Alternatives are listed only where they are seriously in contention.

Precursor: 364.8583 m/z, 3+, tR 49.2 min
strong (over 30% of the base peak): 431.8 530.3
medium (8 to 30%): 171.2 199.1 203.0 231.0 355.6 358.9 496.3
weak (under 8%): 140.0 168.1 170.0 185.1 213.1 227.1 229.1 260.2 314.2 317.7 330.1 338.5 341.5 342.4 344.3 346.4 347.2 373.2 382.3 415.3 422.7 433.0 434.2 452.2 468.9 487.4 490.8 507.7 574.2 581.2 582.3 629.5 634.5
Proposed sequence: TEVEDMLKK - confident, 99%
Mods: none
Chemical formula: C46H81N11O17S
Monoisotopic mass: 1091.5533 Da
Mass error: -0.2 ppm
Matched intensity: 60%
Source protein: Cell wall-associated protease (wprA, P54423)
Fragment ions: 260.2 y4^2; 634.5 y5 +D; 317.7 y5^2; 382.3 y6^2 +E; 431.8 y7^2 +V; 496.3 y8^2 +E; 231.0 b2 +TE; 574.2 b5 +VED; 373.2 y6-H2O^2; 487.4 y8-H2O^2; 213.1 b2-H2O; 203.0 a2; 358.9 precursor-H2O^3

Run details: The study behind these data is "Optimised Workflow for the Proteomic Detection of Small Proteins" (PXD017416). The sample was prepared from Bacillus subtilis subsp. subtilis str. 168. Conditions of this sample: strain: 168 trp+; material: cells; extract: trypsin digest; method: LTQ Orbitrap Elite, CID. Enzyme: trypsin. Fragmentation technique: CID. Fragment masses are of low resolution, good to about 0.5 m/z.